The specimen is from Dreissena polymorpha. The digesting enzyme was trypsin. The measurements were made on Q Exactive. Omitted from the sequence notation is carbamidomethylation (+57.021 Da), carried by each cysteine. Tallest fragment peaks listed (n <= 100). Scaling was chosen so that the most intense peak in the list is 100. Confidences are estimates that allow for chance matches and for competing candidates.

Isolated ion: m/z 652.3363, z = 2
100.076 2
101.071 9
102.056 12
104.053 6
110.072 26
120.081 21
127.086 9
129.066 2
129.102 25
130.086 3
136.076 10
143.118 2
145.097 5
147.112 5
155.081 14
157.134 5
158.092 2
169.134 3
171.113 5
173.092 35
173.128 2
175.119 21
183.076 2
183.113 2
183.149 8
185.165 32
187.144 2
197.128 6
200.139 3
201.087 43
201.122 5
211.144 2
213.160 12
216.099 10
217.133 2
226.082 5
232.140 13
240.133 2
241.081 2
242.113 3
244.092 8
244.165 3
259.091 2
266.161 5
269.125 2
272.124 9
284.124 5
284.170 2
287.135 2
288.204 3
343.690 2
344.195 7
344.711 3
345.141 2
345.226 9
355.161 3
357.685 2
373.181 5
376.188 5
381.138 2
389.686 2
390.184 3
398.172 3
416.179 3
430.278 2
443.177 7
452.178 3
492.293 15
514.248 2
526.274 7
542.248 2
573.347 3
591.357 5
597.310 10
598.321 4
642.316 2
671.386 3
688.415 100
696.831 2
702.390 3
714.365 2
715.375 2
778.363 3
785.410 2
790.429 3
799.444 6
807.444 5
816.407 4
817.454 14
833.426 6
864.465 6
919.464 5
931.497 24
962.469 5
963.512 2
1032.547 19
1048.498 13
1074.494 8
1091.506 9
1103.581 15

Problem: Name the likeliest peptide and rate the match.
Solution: {"AEATNEPVFLGR": 0.99}

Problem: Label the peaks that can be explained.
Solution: y6 (688.415); b2 (201.087); a2 (173.092); y8 (931.497); immonium F (120.081); y1 (175.119); y9 (1032.547); y4 (492.293); y10 (1103.581); y7 (817.454); y2 (232.140); immonium E (102.056); internal TN (216.099); y3 (345.226); b3 (272.124); internal NE (244.092); internal PVF (344.195); y7-H2O (799.444); internal PV (197.128); y5 (591.357); internal NE-H2O (226.082); internal LG (171.113); internal PV-CO (169.134); b4-H2O (355.161); internal EATN (416.179); y6++ (344.711); y6-NH3 (671.386); internal ATN-H2O (269.125); internal LG-CO (143.118); internal ATN (287.135); y1-NH3 (158.092); internal TNE (345.141); b2-H2O (183.076)

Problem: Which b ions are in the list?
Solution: b2 and b3.

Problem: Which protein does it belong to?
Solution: Obg-like ATPase 1 (DPMN_128752, A0A9D4H1F8), residues 7 to 18.

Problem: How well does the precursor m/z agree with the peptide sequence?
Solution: The calculated value is m/z 652.3357, and the resulting error is +0.9 ppm.